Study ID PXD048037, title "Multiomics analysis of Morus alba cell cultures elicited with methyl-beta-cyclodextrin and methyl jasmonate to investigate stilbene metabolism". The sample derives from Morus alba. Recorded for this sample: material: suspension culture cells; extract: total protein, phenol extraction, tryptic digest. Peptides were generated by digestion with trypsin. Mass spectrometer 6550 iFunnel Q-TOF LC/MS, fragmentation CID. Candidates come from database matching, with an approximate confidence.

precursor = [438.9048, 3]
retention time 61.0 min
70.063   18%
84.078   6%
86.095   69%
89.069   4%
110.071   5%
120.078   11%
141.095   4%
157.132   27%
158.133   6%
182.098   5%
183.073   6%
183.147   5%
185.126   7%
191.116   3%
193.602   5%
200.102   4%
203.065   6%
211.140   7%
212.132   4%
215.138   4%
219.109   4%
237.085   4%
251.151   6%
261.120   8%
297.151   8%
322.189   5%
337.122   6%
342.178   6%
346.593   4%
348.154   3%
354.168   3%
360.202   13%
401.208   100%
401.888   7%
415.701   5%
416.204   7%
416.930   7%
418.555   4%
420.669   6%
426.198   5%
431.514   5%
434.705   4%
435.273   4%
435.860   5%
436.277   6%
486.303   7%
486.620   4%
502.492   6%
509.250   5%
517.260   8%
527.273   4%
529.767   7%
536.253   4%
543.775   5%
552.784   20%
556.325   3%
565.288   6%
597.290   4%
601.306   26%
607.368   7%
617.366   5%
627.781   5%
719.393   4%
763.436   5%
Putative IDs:
* LPAQADFHLFR, probability 0.99
Calculated monoisotopic mass: 1313.6881 Da
Backbone bonds with an ion: 6 of 10
Protein: Eukaryotic translation initiation factor isoform 4E (L484_003725, W9SS81)
Location: 80-90
Measured neutral mass: 1313.693 Da
Order taken from the database: Q4-D6, F7-H8, F10-R11
Identified fragments:
322.19	y2
435.27	y3
719.39	y5
360.20	y5^2
517.26	y8^2
552.78	y9^2
601.31	y10^2
401.21	y10^3
211.14	b2
543.78	y9-H2O^2
183.15	a2
70.06	imm P
86.10	imm L/I
110.07	imm H